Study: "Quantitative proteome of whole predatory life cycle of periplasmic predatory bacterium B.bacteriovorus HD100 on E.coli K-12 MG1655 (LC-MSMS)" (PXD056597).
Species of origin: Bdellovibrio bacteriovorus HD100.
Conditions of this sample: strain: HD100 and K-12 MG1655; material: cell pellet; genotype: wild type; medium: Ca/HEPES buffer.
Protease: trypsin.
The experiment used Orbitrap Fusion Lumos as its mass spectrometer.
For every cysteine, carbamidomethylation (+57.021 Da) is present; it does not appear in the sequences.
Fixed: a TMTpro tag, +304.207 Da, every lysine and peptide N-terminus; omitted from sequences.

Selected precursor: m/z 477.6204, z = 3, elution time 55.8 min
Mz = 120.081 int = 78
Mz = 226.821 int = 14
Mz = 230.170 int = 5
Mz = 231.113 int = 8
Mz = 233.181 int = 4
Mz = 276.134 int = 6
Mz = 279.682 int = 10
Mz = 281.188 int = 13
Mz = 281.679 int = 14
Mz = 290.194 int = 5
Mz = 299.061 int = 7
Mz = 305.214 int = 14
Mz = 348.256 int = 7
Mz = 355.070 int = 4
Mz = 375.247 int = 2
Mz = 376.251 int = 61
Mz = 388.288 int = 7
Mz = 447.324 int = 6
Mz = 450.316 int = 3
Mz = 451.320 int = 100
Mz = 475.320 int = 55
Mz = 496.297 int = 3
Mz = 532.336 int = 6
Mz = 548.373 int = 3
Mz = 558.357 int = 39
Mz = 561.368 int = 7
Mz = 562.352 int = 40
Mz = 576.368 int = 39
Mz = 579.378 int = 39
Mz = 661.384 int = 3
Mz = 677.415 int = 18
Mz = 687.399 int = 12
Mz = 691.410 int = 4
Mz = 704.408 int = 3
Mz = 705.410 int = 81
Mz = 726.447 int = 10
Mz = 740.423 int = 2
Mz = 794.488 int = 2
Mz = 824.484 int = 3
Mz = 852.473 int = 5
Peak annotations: 120.081 -> imm. F, 276.134 -> int FQ, 281.679 -> y2-NH3++, 290.194 -> y2++, 305.214 -> tag ion, 348.256 -> a1, 376.251 -> b1, 447.324 -> a2, 451.320 -> y1, 475.320 -> b2, 548.373 -> a3, 558.357 -> b3-H2O, 561.368 -> y2-H2O, 562.352 -> y2-NH3, 576.368 -> b3, 579.378 -> y2, 677.415 -> a4, 687.399 -> b4-H2O, 705.410 -> b4, 726.447 -> y3, 824.484 -> a5, 852.473 -> b5
Peptide: AVTEFQK
Confidence: 99%
Modified residues: only the fixed ones | Precursor mass error: -2.3 ppm | Backbone bonds with an ion: 6 of 6 | From protein: CDP-diacylglycerol--glycerol-3-phosphate 3-phosphatidyltransferase (pgsA, Q6MLT8) | Location: 2-8 | Observed mass: 1429.839 Da | Residues whose order the peaks leave open: none